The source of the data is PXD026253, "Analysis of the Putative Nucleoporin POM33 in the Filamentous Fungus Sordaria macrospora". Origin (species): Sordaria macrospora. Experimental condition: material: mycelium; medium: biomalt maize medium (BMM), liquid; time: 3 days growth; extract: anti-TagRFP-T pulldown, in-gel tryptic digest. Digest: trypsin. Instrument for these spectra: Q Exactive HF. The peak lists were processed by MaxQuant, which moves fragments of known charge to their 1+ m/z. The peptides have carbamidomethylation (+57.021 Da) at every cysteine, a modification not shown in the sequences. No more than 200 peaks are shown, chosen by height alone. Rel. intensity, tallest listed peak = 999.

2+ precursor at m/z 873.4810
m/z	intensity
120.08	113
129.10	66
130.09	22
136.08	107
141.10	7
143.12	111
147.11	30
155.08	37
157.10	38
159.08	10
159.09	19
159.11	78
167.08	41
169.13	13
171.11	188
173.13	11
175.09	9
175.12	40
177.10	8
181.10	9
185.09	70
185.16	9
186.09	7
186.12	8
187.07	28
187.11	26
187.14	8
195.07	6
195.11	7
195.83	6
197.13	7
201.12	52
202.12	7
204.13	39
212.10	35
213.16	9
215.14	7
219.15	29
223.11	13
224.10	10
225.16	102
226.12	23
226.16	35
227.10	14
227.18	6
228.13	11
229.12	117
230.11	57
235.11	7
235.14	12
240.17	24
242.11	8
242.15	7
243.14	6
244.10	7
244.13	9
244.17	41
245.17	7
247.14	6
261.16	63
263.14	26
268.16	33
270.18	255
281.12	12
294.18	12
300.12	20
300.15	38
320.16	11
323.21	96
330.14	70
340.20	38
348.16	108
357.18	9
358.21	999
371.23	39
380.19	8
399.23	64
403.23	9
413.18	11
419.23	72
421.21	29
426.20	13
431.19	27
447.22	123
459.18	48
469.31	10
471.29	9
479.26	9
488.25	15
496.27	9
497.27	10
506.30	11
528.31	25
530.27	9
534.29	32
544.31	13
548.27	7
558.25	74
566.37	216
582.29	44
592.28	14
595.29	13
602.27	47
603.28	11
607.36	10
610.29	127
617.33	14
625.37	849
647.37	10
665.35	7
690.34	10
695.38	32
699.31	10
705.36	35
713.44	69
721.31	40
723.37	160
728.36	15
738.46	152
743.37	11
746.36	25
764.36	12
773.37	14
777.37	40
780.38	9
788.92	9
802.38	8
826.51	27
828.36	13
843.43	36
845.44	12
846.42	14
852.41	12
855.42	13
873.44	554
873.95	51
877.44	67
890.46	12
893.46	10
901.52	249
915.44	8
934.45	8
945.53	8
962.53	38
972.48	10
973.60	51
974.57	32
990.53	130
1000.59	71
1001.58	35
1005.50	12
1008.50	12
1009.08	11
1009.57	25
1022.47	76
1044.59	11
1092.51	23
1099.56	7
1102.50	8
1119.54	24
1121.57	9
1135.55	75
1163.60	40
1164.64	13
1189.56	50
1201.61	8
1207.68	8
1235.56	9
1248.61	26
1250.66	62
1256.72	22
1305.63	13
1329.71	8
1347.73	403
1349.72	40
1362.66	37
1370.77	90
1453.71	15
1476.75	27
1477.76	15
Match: GLVEPSYVYLPGIPGGK (prob. 99%)
Molecular formula: C83H128N18O23; Precursor error: +4.3 ppm; Explained intensity: 56%; Protein match: Malate dehydrogenase (SMACR_07106, A0A8S8ZPP0); Taxon: Sordaria macrospora; Measured neutral mass: 1744.947 Da
Assignments: 147.11 is y1, 204.13 is y2, 261.16 is y3, 358.21 is y4, 471.29 is y5, 528.31 is y6, 625.37 is y7, 738.46 is y8, 901.52 is y9, 1000.59 is y10, 1347.73 is y13, 171.11 is b2, 270.18 is b3, 399.23 is b4, 496.27 is b5, 845.44 is b8, 1008.50 is b9, 129.10 is y1-H2O, 130.09 is y1-NH3, 186.12 is y2-H2O, 187.11 is y2-NH3, 244.13 is y3-NH3, 340.20 is y4-H2O, 617.33 is y12-NH3^2, 728.36 is b7-H2O, 143.12 is a2, 371.23 is a4, 155.08 is internal PG, 157.10 is internal PS-CO, 167.08 is internal PS-H2O, 185.09 is internal PS, 185.16 is internal LV-CO, 201.12 is internal VE-CO, 212.10 is internal PGG, 213.16 is internal LV, 227.10 is internal EP, 229.12 is internal VE, 235.14 is internal YV-CO, 263.14 is internal YV, 268.16 is internal LPG, 330.14 is internal PSY-H2O, 348.16 is internal PSY, 447.22 is internal PSYV, 479.26 is internal PGIPGG, 610.29 is internal PSYVY, 723.37 is internal PSYVYL, 136.08 is immonium Y, 186.09 is internal PS iso1